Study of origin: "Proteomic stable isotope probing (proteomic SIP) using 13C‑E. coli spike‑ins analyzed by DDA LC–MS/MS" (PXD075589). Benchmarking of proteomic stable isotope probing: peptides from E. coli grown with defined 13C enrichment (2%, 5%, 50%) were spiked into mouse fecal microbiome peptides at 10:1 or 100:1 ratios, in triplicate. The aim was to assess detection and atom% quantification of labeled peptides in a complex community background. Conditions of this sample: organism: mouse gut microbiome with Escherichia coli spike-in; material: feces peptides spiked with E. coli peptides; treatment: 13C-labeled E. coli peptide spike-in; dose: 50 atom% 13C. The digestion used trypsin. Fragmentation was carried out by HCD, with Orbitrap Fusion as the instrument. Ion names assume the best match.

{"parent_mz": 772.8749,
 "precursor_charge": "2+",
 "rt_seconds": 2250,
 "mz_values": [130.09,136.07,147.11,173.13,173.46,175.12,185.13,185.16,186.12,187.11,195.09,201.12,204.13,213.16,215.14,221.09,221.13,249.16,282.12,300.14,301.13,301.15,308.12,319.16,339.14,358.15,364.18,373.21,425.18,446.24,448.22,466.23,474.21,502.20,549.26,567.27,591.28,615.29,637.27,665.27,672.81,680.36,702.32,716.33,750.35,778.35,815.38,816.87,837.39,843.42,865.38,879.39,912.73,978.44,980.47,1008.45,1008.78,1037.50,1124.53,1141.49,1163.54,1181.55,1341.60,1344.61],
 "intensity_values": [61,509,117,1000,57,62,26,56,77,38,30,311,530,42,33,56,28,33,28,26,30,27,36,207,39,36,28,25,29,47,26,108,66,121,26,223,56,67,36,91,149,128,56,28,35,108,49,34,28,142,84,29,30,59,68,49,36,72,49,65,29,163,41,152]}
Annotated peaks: 147.11 = y1 | 204.13 = y2 | 319.16 = y3 | 466.23 = y4 | 567.27 = y5 | 680.36 = y6 | 843.42 = y7 | 980.47 = y8 | 1037.50 = y9 | 1124.53 = y10 | 1181.55 = y11 | 591.28 = y11 2+ | 1344.61 = y12 | 672.81 = y12 2+ | 201.12 = b2 | 364.18 = b3 | 702.32 = b7 | 865.38 = b8 | 1341.60 = b12 | 130.09 = y1-NH3 | 186.12 = y2-H2O | 187.11 = y2-NH3 | 301.15 = y3-H2O | 448.22 = y4-H2O | 549.26 = y5-H2O | 1163.54 = y11-H2O | 173.13 = a2 | 837.39 = a8 | 195.09 = internal GH | 215.14 = internal IT | 221.09 = internal YG | 282.12 = internal SGH | 301.13 = internal HY | 308.12 = internal YGS | 339.14 = internal GSGH | 358.15 = internal GHY | 136.07 = imm Y
Possible identities:
1) SIYGSGHYITFDGK: 0.99
PTMs: none
Chemical formula: C71H101N17O22
Calculated mass: 1543.7307 Da
Mass error: +2.9 ppm
Share of listed intensity explained: 78%
Cleavages seen: 12 of 13
Neutral mass: 1543.735 Da
Specificity: one end was not made by the enzyme